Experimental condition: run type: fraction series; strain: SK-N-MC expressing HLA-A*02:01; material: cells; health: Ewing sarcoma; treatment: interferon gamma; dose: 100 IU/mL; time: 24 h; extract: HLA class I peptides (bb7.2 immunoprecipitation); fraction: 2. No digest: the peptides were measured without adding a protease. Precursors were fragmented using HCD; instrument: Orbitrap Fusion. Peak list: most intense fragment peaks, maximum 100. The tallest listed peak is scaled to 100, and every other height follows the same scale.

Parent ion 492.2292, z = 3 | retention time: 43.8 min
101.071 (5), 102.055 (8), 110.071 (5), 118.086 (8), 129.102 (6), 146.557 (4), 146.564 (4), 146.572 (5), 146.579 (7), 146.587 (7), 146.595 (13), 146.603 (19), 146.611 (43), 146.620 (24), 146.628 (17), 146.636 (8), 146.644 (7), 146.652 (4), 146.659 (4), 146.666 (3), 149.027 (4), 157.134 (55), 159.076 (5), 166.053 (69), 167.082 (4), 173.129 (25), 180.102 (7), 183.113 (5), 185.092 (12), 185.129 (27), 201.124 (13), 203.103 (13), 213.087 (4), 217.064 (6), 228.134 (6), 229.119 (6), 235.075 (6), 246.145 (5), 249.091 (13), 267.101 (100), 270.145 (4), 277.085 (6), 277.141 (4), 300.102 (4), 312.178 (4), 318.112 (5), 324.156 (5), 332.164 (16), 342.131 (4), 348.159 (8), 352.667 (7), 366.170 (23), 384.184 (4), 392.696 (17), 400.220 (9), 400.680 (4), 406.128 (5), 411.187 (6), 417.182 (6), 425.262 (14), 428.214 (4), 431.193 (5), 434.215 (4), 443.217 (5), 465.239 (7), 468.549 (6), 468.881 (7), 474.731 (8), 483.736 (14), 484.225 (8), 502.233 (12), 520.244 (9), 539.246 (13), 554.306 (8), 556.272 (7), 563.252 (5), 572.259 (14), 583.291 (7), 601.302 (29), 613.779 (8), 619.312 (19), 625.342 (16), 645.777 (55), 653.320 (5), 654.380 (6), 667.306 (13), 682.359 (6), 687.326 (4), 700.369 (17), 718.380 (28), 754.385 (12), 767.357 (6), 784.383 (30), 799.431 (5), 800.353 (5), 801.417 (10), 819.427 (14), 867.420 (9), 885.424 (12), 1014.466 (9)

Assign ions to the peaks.
645.777 [y10 2+] | 157.134 [a2] | 185.129 [b2] | 625.342 [y5] | 332.164 [b3] | 425.262 [y3] | 572.259 [y9 2+] | 885.424 [y7] | 754.385 [y6] | 867.420 [y7-H2O] | 1014.466 [y8] | 613.779 [y10-CH4SO 2+] | 102.055 [imm(E)] | 554.306 [y4] | 468.881 [y11 3+ M+1] | 468.549 [y11 3+] | 110.071 [imm(H)] | 443.217 [y7 2+] | 406.128 [M[Oxidation]EE internal] | 563.252 [y9-H2O 2+] | 434.215 [y7-H2O 2+]

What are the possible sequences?
#1 ALM[Oxidation]EEMEAEHRL [99%]